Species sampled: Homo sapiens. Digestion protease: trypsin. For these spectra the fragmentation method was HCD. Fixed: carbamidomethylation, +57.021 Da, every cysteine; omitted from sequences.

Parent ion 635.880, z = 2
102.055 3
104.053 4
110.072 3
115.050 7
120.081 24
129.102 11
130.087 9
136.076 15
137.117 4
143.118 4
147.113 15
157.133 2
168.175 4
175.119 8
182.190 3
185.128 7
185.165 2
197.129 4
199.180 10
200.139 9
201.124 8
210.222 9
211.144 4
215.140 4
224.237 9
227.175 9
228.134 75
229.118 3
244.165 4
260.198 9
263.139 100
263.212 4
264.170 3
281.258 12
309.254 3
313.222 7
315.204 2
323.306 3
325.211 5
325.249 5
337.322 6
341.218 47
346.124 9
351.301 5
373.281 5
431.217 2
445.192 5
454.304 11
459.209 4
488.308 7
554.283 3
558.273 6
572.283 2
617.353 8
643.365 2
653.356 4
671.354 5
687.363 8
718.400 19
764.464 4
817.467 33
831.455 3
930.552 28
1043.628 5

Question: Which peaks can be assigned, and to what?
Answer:
- y1 +K, 147.113
- y2 +L, 260.198
- y3 +I, 373.281
- y4 +D, 488.308
- y5 +E, 617.353
- y6 +T, 718.400
- y7 +V, 817.467
- y8 +L, 930.552
- y9 +L, 1043.628
- b1 +[Carbamyl]-A, 115.050
- b2 +L, 228.134
- b3 +L, 341.218
- b4 +L, 454.304
- y1-H2O, 129.102
- y1-NH3, 130.087
- a2, 200.139
- a3, 313.222
- internal LL-CO, 199.180
- internal VT, 201.124
- internal LL, 227.175
- internal DI, 229.118
- internal TED, 346.124
- internal VTED, 445.192
- internal TEDI, 459.209
- E immonium, 102.055

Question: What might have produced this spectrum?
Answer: [Carbamyl]-ALLLVTEDILK
How sure: probable, 90%

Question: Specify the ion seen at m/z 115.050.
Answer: Assignment for m/z 115.050: b1, i.e. the first residue (A), charge 1+.

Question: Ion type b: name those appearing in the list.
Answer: b1, b2, b3 and b4.

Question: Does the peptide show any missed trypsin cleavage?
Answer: None.